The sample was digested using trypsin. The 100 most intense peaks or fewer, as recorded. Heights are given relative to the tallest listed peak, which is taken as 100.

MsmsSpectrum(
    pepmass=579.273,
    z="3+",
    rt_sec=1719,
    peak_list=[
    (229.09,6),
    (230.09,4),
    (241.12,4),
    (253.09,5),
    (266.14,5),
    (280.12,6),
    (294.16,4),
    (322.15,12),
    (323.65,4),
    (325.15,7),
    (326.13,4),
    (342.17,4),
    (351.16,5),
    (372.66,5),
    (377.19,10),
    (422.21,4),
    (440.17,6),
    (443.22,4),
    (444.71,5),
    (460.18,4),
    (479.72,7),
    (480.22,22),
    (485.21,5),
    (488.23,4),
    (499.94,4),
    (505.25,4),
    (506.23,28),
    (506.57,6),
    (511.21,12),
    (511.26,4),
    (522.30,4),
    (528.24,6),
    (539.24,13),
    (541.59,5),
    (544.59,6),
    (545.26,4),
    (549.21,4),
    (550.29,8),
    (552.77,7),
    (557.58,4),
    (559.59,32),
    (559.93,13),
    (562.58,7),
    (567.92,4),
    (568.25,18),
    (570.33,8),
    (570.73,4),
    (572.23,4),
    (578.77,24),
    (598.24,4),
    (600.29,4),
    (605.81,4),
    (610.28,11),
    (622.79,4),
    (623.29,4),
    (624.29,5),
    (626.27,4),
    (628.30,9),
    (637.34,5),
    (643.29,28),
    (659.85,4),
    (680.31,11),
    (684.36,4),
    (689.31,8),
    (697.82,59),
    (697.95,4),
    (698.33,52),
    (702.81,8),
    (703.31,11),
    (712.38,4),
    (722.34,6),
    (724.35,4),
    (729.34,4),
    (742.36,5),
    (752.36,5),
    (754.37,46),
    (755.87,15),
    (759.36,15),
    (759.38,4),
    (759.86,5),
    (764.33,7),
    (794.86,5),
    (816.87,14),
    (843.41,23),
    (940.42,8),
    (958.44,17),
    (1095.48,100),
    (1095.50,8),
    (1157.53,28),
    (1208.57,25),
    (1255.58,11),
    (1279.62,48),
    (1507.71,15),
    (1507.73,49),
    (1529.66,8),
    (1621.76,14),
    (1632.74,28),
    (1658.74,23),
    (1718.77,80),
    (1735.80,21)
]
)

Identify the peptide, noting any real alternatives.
{"NNLDAIHDTVHEMAR": "99%"}

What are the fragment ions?
697.82 is y12++; 698.33 is y12++ isotope; 1507.73 is y13+; 1279.62 is y11+; 754.37 is y13++; 643.29 is y5+; 506.23 is y4+; 1208.57 is y10+; 843.41 is y7+; 1735.80 is precursor+; 958.44 is y8+; 1621.76 is y14+; 539.24 is y9-H2O++; 322.15 is y5++; 511.21 is b5-NH3+; 680.31 is b12++; 377.19 is y3+; 1095.50 is y9+; 689.31 is y12-NH3++; 940.42 is y8-H2O+; 479.72 is y8++; 325.15 is b3-NH3+; 440.17 is b4-NH3+; 528.24 is b5+; 253.09 is int. HD; 742.36 is y6+; 624.29 is b6-NH3+; 626.27 is y5-NH3+; 342.17 is b3+; 488.23 is y4-H2O+; 724.35 is y6-H2O+; 422.21 is y7++